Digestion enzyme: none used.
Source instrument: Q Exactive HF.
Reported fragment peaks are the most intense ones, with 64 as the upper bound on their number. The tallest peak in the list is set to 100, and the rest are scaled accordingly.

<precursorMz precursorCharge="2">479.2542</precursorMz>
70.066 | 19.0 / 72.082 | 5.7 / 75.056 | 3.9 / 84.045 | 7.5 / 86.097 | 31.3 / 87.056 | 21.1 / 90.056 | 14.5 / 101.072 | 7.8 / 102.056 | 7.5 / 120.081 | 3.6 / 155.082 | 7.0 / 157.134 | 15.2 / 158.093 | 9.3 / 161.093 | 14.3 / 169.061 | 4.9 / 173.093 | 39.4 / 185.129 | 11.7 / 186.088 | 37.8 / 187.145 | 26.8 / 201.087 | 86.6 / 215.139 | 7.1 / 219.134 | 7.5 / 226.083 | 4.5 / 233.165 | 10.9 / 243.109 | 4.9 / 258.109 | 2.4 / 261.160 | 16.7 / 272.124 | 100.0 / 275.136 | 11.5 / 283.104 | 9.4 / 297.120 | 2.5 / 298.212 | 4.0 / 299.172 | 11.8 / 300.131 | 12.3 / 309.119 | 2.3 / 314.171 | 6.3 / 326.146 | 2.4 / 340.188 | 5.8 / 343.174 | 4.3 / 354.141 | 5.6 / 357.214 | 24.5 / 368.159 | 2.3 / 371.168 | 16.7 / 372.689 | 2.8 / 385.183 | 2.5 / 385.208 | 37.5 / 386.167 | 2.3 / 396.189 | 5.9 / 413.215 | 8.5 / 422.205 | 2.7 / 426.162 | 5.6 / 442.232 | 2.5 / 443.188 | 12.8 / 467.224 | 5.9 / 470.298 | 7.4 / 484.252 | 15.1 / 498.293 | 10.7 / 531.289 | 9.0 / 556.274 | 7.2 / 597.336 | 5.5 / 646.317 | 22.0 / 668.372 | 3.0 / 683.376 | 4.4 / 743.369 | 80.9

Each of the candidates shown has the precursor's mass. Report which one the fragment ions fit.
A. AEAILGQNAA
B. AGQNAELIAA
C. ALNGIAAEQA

A, which is AEAILGQNAA.

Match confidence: 0.99
Peak labels: 272.124 = b3, 201.087 = b2, 173.093 = a2, 186.088 = int. GQ, 385.208 = b4, 86.097 = immonium L/I, 357.214 = a4, 87.056 = immonium N, 371.168 = int. GQNA, 157.134 = int. AI-CO, 90.056 = y1, 161.093 = y2, 443.188 = y5-NH3, 300.131 = int. GQN, 299.172 = int. LGQ, 185.129 = int. AI, 275.136 = y3, 498.293 = b5, 158.093 = int. GQ-CO, 413.215 = int. LGQN, 101.072 = immonium Q, 84.045 = immonium E-H2O, 102.056 = immonium E, 470.298 = a5, 556.274 = y6-NH3, 314.171 = int. EAI, 243.109 = int. QN, 683.376 = b7, 298.212 = int. AIL, 385.183 = y4-H2O, 258.109 = y3-NH3, 386.167 = y4-NH3